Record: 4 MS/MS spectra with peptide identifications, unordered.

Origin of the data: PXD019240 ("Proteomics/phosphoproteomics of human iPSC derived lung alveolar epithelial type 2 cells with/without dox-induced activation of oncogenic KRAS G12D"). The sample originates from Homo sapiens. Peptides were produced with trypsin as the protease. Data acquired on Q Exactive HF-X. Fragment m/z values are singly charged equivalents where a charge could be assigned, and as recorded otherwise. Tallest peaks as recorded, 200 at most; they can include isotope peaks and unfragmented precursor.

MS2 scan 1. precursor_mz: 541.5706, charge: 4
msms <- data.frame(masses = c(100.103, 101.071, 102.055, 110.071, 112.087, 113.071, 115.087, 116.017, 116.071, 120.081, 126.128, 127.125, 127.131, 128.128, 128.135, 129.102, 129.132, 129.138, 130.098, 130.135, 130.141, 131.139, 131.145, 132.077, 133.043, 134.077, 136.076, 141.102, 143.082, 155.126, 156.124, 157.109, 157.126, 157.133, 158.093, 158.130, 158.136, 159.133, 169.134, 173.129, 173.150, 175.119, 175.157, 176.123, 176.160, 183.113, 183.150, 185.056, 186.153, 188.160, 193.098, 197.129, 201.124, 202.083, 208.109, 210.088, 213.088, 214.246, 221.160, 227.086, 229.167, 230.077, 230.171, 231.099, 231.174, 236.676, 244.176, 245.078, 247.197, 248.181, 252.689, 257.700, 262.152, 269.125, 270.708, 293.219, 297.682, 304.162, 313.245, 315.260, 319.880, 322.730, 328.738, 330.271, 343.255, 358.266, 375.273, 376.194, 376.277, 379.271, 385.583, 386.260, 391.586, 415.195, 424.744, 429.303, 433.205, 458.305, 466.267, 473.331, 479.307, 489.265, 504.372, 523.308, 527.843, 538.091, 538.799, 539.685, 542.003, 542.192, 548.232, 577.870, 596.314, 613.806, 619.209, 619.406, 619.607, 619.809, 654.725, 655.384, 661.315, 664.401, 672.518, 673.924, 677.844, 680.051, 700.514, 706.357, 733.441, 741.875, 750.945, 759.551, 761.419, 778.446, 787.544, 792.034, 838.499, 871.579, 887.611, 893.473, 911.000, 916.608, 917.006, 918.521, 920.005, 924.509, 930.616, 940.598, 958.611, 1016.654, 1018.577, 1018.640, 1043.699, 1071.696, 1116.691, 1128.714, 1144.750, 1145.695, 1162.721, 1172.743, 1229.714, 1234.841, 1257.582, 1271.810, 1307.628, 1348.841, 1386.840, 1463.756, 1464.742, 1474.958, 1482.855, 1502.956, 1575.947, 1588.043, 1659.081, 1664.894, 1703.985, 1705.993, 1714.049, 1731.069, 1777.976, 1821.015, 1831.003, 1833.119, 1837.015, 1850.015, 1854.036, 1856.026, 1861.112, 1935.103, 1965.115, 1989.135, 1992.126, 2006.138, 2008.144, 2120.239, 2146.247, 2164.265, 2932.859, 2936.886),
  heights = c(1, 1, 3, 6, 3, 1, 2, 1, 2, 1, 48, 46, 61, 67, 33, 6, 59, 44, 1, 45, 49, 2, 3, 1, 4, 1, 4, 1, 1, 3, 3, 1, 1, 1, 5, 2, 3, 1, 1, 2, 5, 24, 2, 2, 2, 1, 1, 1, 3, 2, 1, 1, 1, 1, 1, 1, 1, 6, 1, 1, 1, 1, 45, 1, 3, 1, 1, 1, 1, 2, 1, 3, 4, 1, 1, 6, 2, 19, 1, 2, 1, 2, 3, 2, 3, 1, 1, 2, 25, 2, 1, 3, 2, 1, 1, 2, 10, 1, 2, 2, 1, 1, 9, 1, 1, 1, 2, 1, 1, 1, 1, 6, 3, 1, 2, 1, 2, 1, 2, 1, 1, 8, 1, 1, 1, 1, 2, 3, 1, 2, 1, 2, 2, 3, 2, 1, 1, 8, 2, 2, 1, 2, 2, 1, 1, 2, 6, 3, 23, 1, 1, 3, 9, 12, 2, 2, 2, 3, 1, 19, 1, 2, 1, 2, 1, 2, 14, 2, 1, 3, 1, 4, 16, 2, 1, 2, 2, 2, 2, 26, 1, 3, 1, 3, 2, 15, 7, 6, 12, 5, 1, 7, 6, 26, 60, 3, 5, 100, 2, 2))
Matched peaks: 175.119 = y1+ +R | 304.162 = y2+ +E | 433.205 = y3+ +E | 548.232 = y4+ +D | 661.315 = y5+ +L | 1018.577 = y6+ +K(+229.16) | 1463.756 = y10+ | 1821.015 = y11+ +K(+229.16) | 343.255 = b1+ +(+229.16)-L | 700.514 = b2+ +K(+229.16) | 787.544 = b3+ +S | 458.305 = b4++ +Q | 1016.654 = b5+ +T | 1145.695 = b6+ +E | 1502.956 = b7+ +K(+229.16) | 1731.069 = b9+ +LD | 1989.135 = b11+ +EE | 157.109 = y1-H2O+ | 158.093 = y1-NH3+ | 415.195 = y3-H2O+ | 1714.049 = b9-NH3+ | 315.260 = a1+ | 672.518 = a2+ | 759.551 = a3+ | 1474.958 = a7+ | 101.071 = Q immonium | 102.055 = E immonium | 112.087 = R-NH3 immonium | 230.171 = tag ion | 126.128 = reporter | 127.125 = reporter | 127.131 = reporter | 128.128 = reporter | 128.135 = reporter | 129.132 = reporter | 129.138 = reporter | 130.135 = reporter | 130.141 = reporter | 131.139 = reporter | 131.145 = reporter | 176.123 = y1+ isotope | 231.174 = tag ion isotope
Candidates:
* (+229.16)-LK(+229.16)SQTEK(+229.16)LDEER (secure)

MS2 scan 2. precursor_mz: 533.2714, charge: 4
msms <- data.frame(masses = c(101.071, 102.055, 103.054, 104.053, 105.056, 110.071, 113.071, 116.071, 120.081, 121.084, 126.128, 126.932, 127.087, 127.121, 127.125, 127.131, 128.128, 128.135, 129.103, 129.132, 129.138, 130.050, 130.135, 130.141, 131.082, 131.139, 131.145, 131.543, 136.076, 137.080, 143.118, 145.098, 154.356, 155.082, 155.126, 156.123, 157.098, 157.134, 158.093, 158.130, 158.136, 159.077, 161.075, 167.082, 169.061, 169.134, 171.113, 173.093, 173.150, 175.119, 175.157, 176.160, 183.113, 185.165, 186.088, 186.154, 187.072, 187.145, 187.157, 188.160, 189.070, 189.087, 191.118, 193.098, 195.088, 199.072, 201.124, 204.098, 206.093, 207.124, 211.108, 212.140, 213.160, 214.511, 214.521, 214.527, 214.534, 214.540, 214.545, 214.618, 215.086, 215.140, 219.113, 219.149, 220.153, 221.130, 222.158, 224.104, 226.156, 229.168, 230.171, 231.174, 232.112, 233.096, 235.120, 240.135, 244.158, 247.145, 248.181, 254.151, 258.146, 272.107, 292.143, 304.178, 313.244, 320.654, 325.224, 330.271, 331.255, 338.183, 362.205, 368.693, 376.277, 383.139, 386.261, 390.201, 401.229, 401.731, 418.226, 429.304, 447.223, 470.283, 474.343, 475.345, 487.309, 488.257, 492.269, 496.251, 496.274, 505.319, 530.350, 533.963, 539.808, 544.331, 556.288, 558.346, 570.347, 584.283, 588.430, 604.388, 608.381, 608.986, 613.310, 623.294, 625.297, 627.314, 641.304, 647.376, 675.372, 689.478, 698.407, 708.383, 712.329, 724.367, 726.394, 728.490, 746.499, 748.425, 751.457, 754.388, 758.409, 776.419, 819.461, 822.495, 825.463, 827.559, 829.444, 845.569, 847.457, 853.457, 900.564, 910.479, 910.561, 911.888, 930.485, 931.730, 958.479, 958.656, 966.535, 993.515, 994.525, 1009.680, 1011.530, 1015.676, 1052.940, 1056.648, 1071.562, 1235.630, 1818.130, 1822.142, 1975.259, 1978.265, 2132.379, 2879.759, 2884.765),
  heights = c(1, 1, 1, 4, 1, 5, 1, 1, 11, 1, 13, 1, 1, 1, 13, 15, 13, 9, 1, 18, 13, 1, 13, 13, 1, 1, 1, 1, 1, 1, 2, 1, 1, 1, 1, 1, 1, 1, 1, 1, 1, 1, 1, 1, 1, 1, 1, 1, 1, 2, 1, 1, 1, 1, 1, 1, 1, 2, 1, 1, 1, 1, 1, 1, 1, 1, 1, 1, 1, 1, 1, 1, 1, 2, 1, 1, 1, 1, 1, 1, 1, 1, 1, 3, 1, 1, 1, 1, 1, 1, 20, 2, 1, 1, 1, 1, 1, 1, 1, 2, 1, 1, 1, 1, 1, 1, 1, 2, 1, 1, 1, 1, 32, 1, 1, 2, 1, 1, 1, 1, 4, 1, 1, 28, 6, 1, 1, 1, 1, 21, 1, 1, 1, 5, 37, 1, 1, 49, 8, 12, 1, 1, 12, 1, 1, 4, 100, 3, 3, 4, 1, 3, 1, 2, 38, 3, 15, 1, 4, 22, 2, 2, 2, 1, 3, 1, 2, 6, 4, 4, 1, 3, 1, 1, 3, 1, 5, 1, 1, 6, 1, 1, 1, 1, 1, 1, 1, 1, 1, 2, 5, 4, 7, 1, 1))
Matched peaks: 175.119 = y1+ +R | 338.183 = y2+ +Y | 496.251 = y4+ +SA | 625.297 = y5+ +E | 712.329 = y6+ +S | 496.274 = b2+ +(+229.16)-HE | 627.314 = b3+ +M | 724.367 = b4+ +P | 958.479 = b6+ +PH | 1071.562 = b7+ +I | 158.093 = y1-NH3+ | 930.485 = a6+ | 102.055 = E immonium | 104.053 = M immonium | 110.071 = H immonium | 136.076 = Y immonium | 230.171 = tag ion | 126.128 = reporter | 127.121 = reporter | 127.125 = reporter | 127.131 = reporter | 128.128 = reporter | 128.135 = reporter | 129.132 = reporter | 129.138 = reporter | 130.135 = reporter | 130.141 = reporter | 131.139 = reporter | 131.145 = reporter | 105.056 = M immonium isotope | 137.080 = Y immonium isotope | 231.174 = tag ion isotope
Candidates:
* (+229.16)-HEMPPHIYAISESAYR (probable)

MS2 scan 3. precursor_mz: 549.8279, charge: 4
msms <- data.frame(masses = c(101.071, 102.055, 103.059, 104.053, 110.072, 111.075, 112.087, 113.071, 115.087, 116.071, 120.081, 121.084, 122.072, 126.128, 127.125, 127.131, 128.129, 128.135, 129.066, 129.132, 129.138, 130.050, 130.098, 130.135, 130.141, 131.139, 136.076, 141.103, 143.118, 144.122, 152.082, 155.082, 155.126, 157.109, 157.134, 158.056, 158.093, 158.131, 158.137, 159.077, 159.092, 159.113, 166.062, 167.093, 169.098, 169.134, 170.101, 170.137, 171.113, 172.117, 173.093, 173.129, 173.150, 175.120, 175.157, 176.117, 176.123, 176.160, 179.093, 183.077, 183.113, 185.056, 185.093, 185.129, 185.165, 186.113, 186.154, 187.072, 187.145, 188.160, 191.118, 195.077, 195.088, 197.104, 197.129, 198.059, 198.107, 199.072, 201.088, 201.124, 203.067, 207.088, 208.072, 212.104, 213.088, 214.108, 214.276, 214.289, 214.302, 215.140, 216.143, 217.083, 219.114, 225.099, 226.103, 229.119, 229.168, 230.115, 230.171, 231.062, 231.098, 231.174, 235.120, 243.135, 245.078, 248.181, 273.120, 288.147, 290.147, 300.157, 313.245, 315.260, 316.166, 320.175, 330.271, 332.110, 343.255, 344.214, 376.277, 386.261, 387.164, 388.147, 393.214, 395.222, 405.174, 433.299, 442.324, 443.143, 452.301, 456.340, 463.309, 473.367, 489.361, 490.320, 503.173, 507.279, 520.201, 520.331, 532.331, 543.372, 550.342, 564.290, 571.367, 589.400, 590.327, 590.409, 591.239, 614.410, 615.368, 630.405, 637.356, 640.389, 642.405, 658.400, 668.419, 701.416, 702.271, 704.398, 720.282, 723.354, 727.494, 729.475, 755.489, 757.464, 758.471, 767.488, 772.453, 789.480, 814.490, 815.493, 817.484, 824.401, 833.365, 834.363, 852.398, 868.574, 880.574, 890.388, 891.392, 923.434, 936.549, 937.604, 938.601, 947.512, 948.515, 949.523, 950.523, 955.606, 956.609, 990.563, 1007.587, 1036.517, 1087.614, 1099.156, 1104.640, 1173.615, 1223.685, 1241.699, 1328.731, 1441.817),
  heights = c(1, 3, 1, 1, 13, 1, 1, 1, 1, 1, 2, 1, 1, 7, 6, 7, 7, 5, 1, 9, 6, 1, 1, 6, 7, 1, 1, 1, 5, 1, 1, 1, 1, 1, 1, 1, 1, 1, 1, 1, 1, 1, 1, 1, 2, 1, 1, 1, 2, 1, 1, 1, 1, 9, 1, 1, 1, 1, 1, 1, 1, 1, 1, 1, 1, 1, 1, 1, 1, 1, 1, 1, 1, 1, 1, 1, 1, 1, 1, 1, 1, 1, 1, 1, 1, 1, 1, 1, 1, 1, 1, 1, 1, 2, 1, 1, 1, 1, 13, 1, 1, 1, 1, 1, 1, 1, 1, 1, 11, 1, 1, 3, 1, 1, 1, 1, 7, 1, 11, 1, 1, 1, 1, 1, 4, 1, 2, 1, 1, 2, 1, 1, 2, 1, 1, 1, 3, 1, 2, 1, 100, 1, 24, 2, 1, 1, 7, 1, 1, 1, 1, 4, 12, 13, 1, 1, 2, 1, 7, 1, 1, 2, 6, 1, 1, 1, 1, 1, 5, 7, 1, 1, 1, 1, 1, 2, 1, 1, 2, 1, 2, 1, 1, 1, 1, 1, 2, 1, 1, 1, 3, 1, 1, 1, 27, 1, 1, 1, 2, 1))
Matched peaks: 175.120 = y1+ +R | 589.400 = y3+ +GK(+229.16) | 789.480 = y5+ +AE | 936.549 = y6+ +F | 1007.587 = y7+ +A | 1104.640 = y8+ +P | 1241.699 = y9+ +H | 1328.731 = y10+ +S | 1441.817 = y11+ +L | 343.255 = b1+ +(+229.16)-I | 442.324 = b2+ +V | 571.367 = b3+ +E | 642.405 = b4+ +A | 755.489 = b5+ +I | 868.574 = b6+ +L | 955.606 = b7+ +S | 157.109 = y1-H2O+ | 158.093 = y1-NH3+ | 701.416 = y4-NH3+ | 772.453 = y5-NH3+ | 990.563 = y7-NH3+ | 1087.614 = y8-NH3+ | 1223.685 = y9-H2O+ | 937.604 = b7-H2O+ | 315.260 = a1+ | 543.372 = a3+ | 614.410 = a4+ | 727.494 = a5+ | 141.103 = internal-PA-CO | 157.134 = internal-AI-CO | 159.077 = internal-EG-CO | 169.098 = internal-PA | 173.093 = internal-EA-CO | 173.129 = internal-LS-CO | 183.077 = internal-EA-H2O | 183.113 = internal-LS-H2O | 185.129 = internal-AI | 187.072 = internal-EG | 191.118 = internal-AF-CO | 197.104 = internal-SH-CO | 201.088 = internal-EA | 201.124 = internal-LS | 207.088 = internal-SH-H2O | 219.114 = internal-AF | 225.099 = internal-SH | 229.119 = internal-VE | 235.120 = internal-HP | 300.157 = internal-VEA | 316.166 = internal-PAF | 615.368 = internal-AEGK(+229.16) | 102.055 = E immonium | 110.072 = H immonium | 112.087 = R-NH3 immonium | 120.081 = F immonium | 230.171 = tag ion | 126.128 = reporter | 127.125 = reporter | 127.131 = reporter | 128.129 = reporter | 128.135 = reporter | 129.132 = reporter | 129.138 = reporter | 130.135 = reporter | 130.141 = reporter | 131.139 = reporter | 103.059 = E immonium isotope | 111.075 = H immonium isotope | 121.084 = F immonium isotope | 170.101 = internal-PA isotope | 176.123 = y1+ isotope | 198.107 = internal-SH-CO isotope | 226.103 = internal-SH isotope | 231.174 = tag ion isotope | 590.409 = y3+ isotope | 956.609 = b7+ isotope
Candidates:
* (+229.16)-IVEAILSHPAFAEGK(+229.16)R (secure)

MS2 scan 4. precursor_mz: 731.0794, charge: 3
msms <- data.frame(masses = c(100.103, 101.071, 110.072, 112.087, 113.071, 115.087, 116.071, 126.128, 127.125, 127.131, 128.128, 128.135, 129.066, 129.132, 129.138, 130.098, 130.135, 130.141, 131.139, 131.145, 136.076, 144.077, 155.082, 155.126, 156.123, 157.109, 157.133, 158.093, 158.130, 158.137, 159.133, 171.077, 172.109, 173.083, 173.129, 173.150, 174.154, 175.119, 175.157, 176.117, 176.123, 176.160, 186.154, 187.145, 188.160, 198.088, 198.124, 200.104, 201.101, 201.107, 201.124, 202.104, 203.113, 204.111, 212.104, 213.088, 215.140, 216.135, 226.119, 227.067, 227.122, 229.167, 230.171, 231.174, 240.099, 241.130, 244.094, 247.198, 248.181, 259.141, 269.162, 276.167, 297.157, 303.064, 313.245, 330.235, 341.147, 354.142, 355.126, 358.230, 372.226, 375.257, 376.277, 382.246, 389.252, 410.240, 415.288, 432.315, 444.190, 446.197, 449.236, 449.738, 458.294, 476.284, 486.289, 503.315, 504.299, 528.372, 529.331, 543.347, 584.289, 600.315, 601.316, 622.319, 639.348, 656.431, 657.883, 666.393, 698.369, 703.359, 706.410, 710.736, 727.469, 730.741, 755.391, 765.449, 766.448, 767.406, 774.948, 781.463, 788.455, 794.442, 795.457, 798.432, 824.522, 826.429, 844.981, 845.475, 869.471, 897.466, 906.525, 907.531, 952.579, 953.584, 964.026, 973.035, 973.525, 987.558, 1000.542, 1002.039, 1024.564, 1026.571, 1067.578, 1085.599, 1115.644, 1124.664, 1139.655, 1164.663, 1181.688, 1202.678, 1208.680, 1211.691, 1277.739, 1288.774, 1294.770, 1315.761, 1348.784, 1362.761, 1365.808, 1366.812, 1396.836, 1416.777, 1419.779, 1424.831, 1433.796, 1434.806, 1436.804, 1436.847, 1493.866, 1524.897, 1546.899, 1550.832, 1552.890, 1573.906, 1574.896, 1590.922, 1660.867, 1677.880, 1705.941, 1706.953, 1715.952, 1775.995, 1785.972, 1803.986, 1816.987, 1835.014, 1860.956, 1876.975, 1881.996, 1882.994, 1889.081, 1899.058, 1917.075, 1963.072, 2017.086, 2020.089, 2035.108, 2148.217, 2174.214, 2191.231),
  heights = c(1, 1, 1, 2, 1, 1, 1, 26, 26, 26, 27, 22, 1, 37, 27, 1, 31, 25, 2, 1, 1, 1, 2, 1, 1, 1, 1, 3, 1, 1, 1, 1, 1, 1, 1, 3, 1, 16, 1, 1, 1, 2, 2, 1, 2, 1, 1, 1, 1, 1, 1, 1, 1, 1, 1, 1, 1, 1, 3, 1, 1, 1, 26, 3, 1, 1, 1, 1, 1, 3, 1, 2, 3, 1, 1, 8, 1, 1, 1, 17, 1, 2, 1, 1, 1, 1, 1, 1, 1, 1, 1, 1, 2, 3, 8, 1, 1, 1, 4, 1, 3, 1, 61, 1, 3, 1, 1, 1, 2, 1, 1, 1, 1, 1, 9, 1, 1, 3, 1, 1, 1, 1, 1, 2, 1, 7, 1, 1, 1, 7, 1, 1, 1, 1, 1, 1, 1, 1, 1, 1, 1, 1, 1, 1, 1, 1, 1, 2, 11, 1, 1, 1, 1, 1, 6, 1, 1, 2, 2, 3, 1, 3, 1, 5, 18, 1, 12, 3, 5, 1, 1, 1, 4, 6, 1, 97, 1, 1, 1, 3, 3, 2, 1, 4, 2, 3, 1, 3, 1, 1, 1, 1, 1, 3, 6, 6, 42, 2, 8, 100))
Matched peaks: 175.119 = y1+ +R | 276.167 = y2+ +T | 389.252 = y3+ +L | 476.284 = y4+ +S | 639.348 = y5+ +Y | 767.406 = y6+ +Q | 1124.664 = y7+ +K(+229.16) | 1181.688 = y8+ +G | 1294.770 = y9+ +L | 1365.808 = y10+ +A | 1436.847 = y11+ +A | 1493.866 = y12+ +G | 1590.922 = y13+ +P | 1705.941 = y14+ +D | 358.230 = b1+ +(+229.16)-Q | 486.289 = b2+ +Q | 601.316 = b3+ +D | 698.369 = b4+ +P | 755.391 = b5+ +G | 826.429 = b6+ +A | 897.466 = b7+ +A | 1067.578 = b9+ +LG | 1424.831 = b10+ +K(+229.16) | 1552.890 = b11+ +Q | 1715.952 = b12+ +Y | 157.109 = y1-H2O+ | 158.093 = y1-NH3+ | 259.141 = y2-NH3+ | 372.226 = y3-NH3+ | 622.319 = y5-NH3+ | 1164.663 = y8-NH3+ | 1277.739 = y9-NH3+ | 1348.784 = y10-NH3+ | 1573.906 = y13-NH3+ | 1816.987 = y15-NH3+ | 584.289 = b3-NH3+ | 1785.972 = b13-NH3+ | 1899.058 = b14-NH3+ | 1000.542 = b15-NH3++ | 330.235 = a1+ | 458.294 = a2+ | 798.432 = a6+ | 869.471 = a7+ | 1396.836 = a10+ | 1524.897 = a11+ | 2191.231 = parent+ | 129.066 = internal-GA | 155.082 = internal-PG | 173.129 = internal-SL-CO | 187.145 = internal-LT-CO | 200.104 = internal-GAA | 201.124 = internal-SL | 213.088 = internal-DP | 215.140 = internal-LT | 226.119 = internal-PGA | 244.094 = internal-QD | 297.157 = internal-PGAA | 341.147 = internal-QDP | 410.240 = internal-PGAAL | 415.288 = internal-GK(+229.16) | 528.372 = internal-LGK(+229.16) | 543.347 = internal-GK(+229.16)Q | 656.431 = internal-LGK(+229.16)Q | 706.410 = internal-GK(+229.16)QY | 101.071 = Q immonium | 112.087 = R-NH3 immonium | 136.076 = Y immonium | 230.171 = tag ion | 126.128 = reporter | 127.125 = reporter | 127.131 = reporter | 128.128 = reporter | 128.135 = reporter | 129.132 = reporter | 129.138 = reporter | 130.135 = reporter | 130.141 = reporter | 131.139 = reporter | 131.145 = reporter | 176.123 = y1+ isotope | 227.122 = internal-PGA isotope | 231.174 = tag ion isotope | 1366.812 = y10+ isotope | 1574.896 = y13-NH3+ isotope
Candidates:
* (+229.16)-QQDPGAALGK(+229.16)QYSLTR (secure)